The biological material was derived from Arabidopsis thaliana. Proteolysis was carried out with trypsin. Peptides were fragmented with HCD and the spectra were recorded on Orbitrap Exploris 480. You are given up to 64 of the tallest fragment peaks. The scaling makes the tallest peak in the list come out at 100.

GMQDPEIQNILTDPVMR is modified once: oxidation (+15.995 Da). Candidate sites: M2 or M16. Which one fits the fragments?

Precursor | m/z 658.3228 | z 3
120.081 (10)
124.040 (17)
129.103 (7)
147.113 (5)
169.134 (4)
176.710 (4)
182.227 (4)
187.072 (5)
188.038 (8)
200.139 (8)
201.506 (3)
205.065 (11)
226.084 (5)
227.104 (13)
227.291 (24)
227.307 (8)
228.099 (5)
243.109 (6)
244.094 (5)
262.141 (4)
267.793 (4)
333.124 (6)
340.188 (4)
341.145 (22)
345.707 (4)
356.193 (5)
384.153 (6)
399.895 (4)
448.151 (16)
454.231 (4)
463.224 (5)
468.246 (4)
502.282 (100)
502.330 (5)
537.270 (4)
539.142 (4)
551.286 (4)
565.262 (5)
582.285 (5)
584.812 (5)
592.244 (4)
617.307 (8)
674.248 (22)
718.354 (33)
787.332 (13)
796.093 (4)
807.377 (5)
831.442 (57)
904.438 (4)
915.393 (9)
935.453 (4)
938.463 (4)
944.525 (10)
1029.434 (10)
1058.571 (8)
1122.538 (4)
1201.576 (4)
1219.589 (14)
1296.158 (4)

The modification is placed on M2, which gives GM[Oxidation]QDPEIQNILTDPVMR. There is a fit between y4 at 502.282, y6 at 718.354 and y7 at 831.442 and M2, and none between y4 at 502.282, y6 at 718.354 and y7 at 831.442 and M16.

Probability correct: 0.99
Annotated peaks:
y4: 502.282
y7: 831.442
y6: 718.354
b6: 674.248
internal QDP: 341.145
b4: 448.151
internal PE: 227.104
b7: 787.332
b2: 205.065
y8: 944.525
b9: 1029.434
b8: 915.393
y5: 617.307
y9: 1058.571
b3: 333.124
internal QN: 243.109
b4-CH4SO: 384.153
internal IQN: 356.193
internal QD: 244.094
y10-H2O++: 584.812
internal PEIQ: 468.246
internal PEI: 340.188